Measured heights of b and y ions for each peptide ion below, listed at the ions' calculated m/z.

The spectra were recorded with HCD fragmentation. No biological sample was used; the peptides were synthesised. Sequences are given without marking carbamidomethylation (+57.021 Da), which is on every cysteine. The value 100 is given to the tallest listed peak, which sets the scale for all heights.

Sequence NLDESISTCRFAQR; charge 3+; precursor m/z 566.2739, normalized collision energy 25
175.119/1.6 <y1>
228.134/15.3 <b2>
343.161/1.8 <b3>
374.215/0.4 <y3>
419.211/0.6 <y6^2+>
469.735/1.7 <y7^2+>
472.204/0.7 <b4>
513.251/8.9 <y8^2+>
521.283/0.5 <y4>
569.793/7.4 <y9^2+>
613.309/16.5 <y10^2+>
672.320/0.4 <b6>
677.384/0.4 <y5>
677.830/24.6 <y11^2+>
735.344/100.0 <y12^2+>
791.886/4.6 <y13^2+>

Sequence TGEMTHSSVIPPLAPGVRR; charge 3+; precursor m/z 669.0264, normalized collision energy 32
159.076/11.1 <b2>
175.119/19.1 <y1>
288.119/25.9 <b3>
292.685/18.8 <y5^2+>
328.204/4.3 <y6^2+>
419.159/3.3 <b4>
433.272/15.7 <y8^2+>
481.798/100.0 <y9^2+>
520.207/3.5 <b5>
538.340/10.0 <y10^2+>
584.363/28.8 <y5>
631.391/29.3 <y12^2+>
655.400/9.4 <y6>
657.266/4.4 <b6>
674.907/71.7 <y13^2+>
743.436/47.4 <y14^2+>
744.298/5.0 <b7>
768.484/4.1 <y7>
793.960/26.5 <y15^2+>
859.480/10.4 <y16^2+>
865.537/12.9 <y8>
930.399/20.1 <b9>
962.589/18.9 <y9>
1043.483/32.3 <b10>

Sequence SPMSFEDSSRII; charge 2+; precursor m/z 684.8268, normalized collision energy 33
185.092/24.8 <b2>
316.133/12.5 <b3>
575.351/19.2 <y5>
690.378/17.8 <y6>
819.421/40.2 <y7>
966.489/45.2 <y8>
1053.521/100.0 <y9>
1184.562/42.8 <y10>

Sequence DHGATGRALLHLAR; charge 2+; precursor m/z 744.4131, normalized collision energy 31
175.119/6.5 <y1>
246.156/1.1 <y2>
253.093/3.4 <b2>
310.115/0.7 <b3>
359.240/1.0 <y3>
381.152/1.0 <b4>
496.299/0.7 <y4>
565.297/2.4 <b11^2+>
618.370/1.6 <y12^2+>
621.839/1.9 <b12^2+>
657.357/1.7 <b13^2+>
686.900/100.0 <y13^2+>
695.322/0.8 <b7>
793.504/1.6 <y7>
879.443/0.6 <b9>
992.527/1.2 <b10>
1313.707/3.4 <b13>

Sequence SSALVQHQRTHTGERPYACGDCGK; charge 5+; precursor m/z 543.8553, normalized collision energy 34
147.113/22.0 <y1>
175.071/41.8 <b2>
204.134/21.4 <y2>
246.108/8.4 <b3>
359.193/5.0 <b4>
364.165/59.1 <y3>
536.213/8.3 <y5>
622.277/25.0 <y16^3+>
664.964/46.6 <y17^3+>
685.285/14.5 <y12^2+>
710.650/73.7 <y18^3+>
727.352/13.6 <b19^3+>
735.809/27.5 <y13^2+>
753.336/95.7 <y19^3+>
786.359/100.0 <y20^3+>
824.054/18.0 <y21^3+>

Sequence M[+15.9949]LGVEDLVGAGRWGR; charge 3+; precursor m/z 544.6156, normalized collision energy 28
175.119/1.9 <y1>
261.127/11.3 <b2>
318.148/2.2 <b3>
380.204/2.0 <y7^2+>
417.217/1.4 <b4>
418.220/0.5 <y3>
429.738/3.2 <y8^2+>
486.280/8.2 <y9^2+>
543.794/12.0 <y10^2+>
608.315/26.9 <y11^2+>
657.849/12.2 <y12^2+>
686.360/100.0 <y13^2+>
742.902/13.1 <y14^2+>

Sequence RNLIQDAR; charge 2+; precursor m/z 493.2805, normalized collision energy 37
175.119/38.4 <y1>
246.156/100.0 <y2>
249.163/2.2 <b4^2+>
271.151/5.1 <b2>
313.193/1.2 <b5^2+>
361.183/3.8 <y3>
384.235/12.2 <b3>
489.242/8.1 <y4>
497.319/16.6 <b4>
602.326/9.9 <y5>
625.378/9.1 <b5>
715.410/13.2 <y6>
740.405/74.8 <b6>
811.442/6.1 <b7>
829.453/22.9 <y7>

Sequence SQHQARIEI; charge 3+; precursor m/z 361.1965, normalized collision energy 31
132.102/53.0 <y1>
216.098/32.0 <b2>
353.157/29.4 <b3>
354.680/100.0 <b6^2+>
411.222/9.9 <b7^2+>
433.746/16.3 <y7^2+>
475.744/21.3 <b8^2+>
481.215/4.9 <b4>
530.330/13.5 <y4>
552.253/5.9 <b5>
601.367/32.2 <y5>
708.354/16.6 <b6>
729.425/51.2 <y6>

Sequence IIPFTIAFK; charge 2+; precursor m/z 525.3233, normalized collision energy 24
147.113/0.4 <y1>
227.175/13.6 <b2>
294.181/0.3 <y2>
324.228/0.1 <b3>
365.218/0.6 <y3>
412.239/100.0 <y7^2+>
468.781/1.2 <y8^2+>
478.302/0.4 <y4>
572.344/0.1 <b5>
579.350/2.9 <y5>
726.419/2.0 <y6>
823.471/41.5 <y7>
936.555/0.2 <y8>

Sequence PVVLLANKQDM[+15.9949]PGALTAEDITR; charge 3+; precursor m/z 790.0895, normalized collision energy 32
175.119/8.6 <y1>
197.128/100.0 <b2>
276.167/4.7 <y2>
296.197/76.0 <b3>
389.251/18.9 <y3>
409.281/32.7 <b4>
504.278/11.1 <y4>
522.365/10.3 <b5>
539.816/3.7 <b10^2+>
572.304/11.5 <y11^2+>
593.402/4.7 <b6>
613.334/1.1 <b11^2+>
633.320/8.4 <y5>
645.822/1.2 <y12^2+>
690.371/1.6 <b13^2+>
704.357/17.5 <y6>
707.445/1.1 <b7>
725.890/1.2 <b14^2+>
805.405/36.4 <y7>
831.412/6.1 <y15^2+>
835.540/0.8 <b8>
888.433/4.7 <y16^2+>
918.489/22.4 <y8>
923.952/10.4 <y17^2+>
963.599/0.8 <b9>
980.494/9.4 <y18^2+>
989.526/10.7 <y9>
1037.036/7.0 <y19^2+>
1046.548/11.1 <y10>
1047.051/1.1 <b20^2+>
1078.625/4.2 <b10>
1086.570/7.0 <y20^2+>
1136.104/1.3 <y21^2+>
1143.600/42.9 <y11>
1225.661/3.3 <b11>
1290.636/4.1 <y12>
1405.663/4.0 <y13>
1533.721/2.7 <y14>